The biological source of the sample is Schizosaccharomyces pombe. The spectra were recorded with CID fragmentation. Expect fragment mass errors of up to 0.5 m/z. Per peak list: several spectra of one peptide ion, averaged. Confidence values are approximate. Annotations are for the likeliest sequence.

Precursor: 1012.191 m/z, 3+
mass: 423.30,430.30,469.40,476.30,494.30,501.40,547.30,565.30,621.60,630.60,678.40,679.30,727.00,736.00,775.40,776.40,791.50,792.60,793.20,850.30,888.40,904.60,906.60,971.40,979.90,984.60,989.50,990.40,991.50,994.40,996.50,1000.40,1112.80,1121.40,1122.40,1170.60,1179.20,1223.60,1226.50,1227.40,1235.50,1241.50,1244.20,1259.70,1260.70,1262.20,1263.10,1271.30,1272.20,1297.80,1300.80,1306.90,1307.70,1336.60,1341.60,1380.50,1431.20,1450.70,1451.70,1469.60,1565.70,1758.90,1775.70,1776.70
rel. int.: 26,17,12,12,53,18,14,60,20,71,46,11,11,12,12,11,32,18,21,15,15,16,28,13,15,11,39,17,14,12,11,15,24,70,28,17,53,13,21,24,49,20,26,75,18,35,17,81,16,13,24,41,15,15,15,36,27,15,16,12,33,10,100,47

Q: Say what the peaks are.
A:
| m/z | ion |
|---|---|
| 423.30 | y3 +M[+15.9949]TR |
| 494.30 | y4 +A |
| 565.30 | y5 +A |
| 678.40 | y6 +L |
| 791.50 | y7 +L |
| 904.60 | y8 +I |
| 1259.70 | y11 +PEE |
| 630.60 | y11++ |
| 793.20 | y14++ +DPI |
| 850.30 | y15++ +N |
| 906.60 | y16++ +L |
| 979.90 | y17++ +F |
| 1121.40 | y20++ +PVS |
| 1300.80 | y23++ +NPF |
| 989.50 | b9 |
| 1223.60 | b11 +SF |
| 1336.60 | b12 +L |
| 1450.70 | b13 +N |
| 1565.70 | b14 +D |
| 888.40 | b16++ +PI |
| 1179.20 | b21++ |
| 1235.50 | b22++ +L |
| 1271.30 | b23++ +A |
| 1306.90 | b24++ +A |
| 1380.50 | b25++ +M[+15.9949] |
| 1431.20 | b26++ +T |
| 476.30 | y4-H2O |
| 547.30 | y5-H2O |
| 1112.80 | y20-H2O++ |
| 775.40 | b7-H2O |
| 1758.90 | b16-NH3 |
| 1262.20 | b23-H2O++ |
| 1297.80 | b24-H2O++ |
| 679.30 | y6 isotope |
| 792.60 | y7 isotope |
| 990.40 | b9 isotope |
| 1260.70 | y11 isotope |

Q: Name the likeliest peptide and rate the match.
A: SISFNPFPVSFLNDPIPEEILLAAM[+15.9949]TR
Confidence: 99%

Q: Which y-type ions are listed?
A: y3, y4, y5, y6, y7, y8, y11, y14, y15, y16, y17, y20 and y23.

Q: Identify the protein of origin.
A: Putative methyltransferase SPBC8D2.16c (pi049, O13641), residues 278 to 304.

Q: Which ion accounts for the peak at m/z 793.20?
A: You are looking at y14++ at m/z 793.20, which corresponds to the last 14 residues (DPIPEEILLAAMTR), charge 2+.

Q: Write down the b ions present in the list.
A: b9, b11, b12, b13, b14, b16, b21, b22, b23, b24, b25 and b26.